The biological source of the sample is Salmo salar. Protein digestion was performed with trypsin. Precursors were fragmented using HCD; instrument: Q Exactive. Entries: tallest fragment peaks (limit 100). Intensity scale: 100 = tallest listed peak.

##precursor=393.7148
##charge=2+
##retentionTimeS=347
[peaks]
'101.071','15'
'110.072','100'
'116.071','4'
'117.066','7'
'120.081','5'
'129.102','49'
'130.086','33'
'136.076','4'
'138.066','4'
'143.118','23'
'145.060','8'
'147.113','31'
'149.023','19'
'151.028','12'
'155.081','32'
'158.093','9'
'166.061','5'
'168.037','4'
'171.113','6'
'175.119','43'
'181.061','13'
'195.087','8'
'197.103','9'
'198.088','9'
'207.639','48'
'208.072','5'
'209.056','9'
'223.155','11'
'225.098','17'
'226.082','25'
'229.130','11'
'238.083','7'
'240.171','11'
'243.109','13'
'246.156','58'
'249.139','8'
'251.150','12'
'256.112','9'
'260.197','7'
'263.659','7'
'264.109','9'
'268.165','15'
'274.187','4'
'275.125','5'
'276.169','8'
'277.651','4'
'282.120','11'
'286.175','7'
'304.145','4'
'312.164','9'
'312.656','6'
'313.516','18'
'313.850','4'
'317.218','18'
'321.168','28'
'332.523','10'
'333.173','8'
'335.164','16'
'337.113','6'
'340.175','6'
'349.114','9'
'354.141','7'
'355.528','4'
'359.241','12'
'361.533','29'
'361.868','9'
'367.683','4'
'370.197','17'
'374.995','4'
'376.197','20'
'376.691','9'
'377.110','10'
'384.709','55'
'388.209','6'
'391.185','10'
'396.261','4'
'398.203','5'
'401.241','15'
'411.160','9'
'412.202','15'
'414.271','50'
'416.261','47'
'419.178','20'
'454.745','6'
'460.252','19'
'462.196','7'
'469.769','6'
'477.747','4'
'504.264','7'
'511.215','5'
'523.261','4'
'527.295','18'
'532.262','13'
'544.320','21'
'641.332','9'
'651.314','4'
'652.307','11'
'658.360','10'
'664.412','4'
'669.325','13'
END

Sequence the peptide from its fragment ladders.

Precursor m/z 393.7148, charge 2+, neutral mass 785.415 Da.

Series: y; read from: C-terminus; start: water plus a proton (19.018):
y1 175.119: +156.101 = R
y2 246.156: +71.037 = A
y3 359.241: +113.085 = L/I
y4 416.261: +57.020 = G
y5 544.320: +128.059 = Q
y6 658.360: +114.040 = N
Going from the last y ion to the whole peptide (MH+): 128.06 = Q

The matched peptide reads QNQGLAR and has a calculated mass of 785.414 Da. Caveat: nothing in these steps tells L from I.

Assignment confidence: 99%
Peak assignments:
* 101.071 = a1
* 158.093 = y1-NH3
* 175.119 = y1
* 225.098 = b2-H2O
* 226.082 = b2-NH3
* 229.130 = y2-NH3
* 243.109 = b2
* 246.156 = y2
* 354.141 = b3-NH3
* 359.241 = y3
* 384.709 = precursor-H2O++
* 411.160 = b4-NH3
* 416.261 = y4
* 523.261 = b5-H2O
* 527.295 = y5-NH3
* 544.320 = y5
* 641.332 = y6-NH3
* 658.360 = y6